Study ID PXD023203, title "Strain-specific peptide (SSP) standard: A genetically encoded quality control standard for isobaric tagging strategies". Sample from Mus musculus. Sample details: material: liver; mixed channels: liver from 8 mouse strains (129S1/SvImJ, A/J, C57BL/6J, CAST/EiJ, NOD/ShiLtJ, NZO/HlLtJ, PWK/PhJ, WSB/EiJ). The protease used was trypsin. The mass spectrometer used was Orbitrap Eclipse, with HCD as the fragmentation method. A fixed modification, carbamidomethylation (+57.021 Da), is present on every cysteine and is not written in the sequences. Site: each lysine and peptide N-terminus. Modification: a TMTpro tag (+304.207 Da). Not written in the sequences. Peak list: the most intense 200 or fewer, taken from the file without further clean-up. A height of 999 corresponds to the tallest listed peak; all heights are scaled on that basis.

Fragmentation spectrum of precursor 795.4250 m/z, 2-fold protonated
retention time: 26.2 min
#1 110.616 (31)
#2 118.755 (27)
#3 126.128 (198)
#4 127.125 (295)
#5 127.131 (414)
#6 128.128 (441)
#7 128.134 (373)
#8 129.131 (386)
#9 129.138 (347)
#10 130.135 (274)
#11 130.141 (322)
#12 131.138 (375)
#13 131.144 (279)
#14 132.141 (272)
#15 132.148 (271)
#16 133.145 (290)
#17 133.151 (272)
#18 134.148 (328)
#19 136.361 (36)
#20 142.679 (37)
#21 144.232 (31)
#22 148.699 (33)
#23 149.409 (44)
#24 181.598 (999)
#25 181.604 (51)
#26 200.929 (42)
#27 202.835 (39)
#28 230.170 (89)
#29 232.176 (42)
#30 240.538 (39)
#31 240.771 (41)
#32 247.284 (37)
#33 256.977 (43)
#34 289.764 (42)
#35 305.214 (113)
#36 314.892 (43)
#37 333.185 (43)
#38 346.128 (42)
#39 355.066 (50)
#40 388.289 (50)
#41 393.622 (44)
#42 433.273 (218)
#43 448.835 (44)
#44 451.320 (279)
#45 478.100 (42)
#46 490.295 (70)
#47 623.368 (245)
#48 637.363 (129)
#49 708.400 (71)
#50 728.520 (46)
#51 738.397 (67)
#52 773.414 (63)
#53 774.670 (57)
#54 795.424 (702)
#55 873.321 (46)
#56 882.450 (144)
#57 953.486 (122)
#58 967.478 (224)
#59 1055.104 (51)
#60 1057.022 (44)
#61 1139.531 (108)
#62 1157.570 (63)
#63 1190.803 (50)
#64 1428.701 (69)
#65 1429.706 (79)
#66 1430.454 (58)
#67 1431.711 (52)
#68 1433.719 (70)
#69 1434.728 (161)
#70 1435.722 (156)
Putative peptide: QGFASGDGDK, near certain
Modifications: only the fixed ones
Chemical formula: C56[13C]14H110N14[15N]4O23
Mass error: +0.8 ppm
Cleavages seen: 7 of 9
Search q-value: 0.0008
Protein: Aspartate aminotransferase, mitochondrial (Got2, P05202)
Precursor neutral mass: 1588.835 Da
Specificity: one end was not made by the enzyme
Peak assignments: {"126.128": "reporter", "127.125": "reporter", "127.131": "reporter", "128.128": "reporter", "128.134": "reporter", "129.131": "reporter", "129.138": "reporter", "130.135": "reporter", "130.141": "reporter", "131.138": "reporter", "131.144": "reporter", "132.141": "reporter", "132.148": "reporter", "133.145": "reporter", "133.151": "reporter", "134.148": "reporter", "305.214": "cleaved tag", "433.273": "b1", "451.320": "y1", "490.295": "b2", "623.368": "y3", "637.363": "b3", "708.400": "b4", "738.397": "y4", "795.424": "prec++", "882.450": "y6", "953.486": "y7", "967.478": "b7", "1139.531": "b9", "1157.570": "y9"}